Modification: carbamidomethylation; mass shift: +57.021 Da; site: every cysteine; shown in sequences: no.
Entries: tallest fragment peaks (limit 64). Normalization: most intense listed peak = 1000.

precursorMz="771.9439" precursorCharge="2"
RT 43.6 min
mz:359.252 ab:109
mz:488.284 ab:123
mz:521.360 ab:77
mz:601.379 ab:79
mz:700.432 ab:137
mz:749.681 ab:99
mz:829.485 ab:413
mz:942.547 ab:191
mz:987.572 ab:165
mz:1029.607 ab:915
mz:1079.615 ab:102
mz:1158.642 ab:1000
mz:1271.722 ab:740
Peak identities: 488.284: y4; 700.432: y6; 829.485: y7; 942.547: y8; 1029.607: y9; 1158.642: y10; 1271.722: y11
Possible identities: {"TGILESLEVIELAR": "almost certain"}
Mods: none; Formula: C68H119N17O23; Theoretical neutral mass: 1541.8665 Da; Cleavages seen: 7 of 13; Order not fixed by the main ion series: T1-I3, V9-I10, E11-R14

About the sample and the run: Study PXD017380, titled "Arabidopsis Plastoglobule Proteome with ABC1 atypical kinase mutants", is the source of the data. The sample was taken from Arabidopsis thaliana. Sample conditions: strain: Col-0; time: 2.5 weeks growth; medium: soil, 16 hour photoperiod. Digest: trypsin. Instrument | Q Exactive.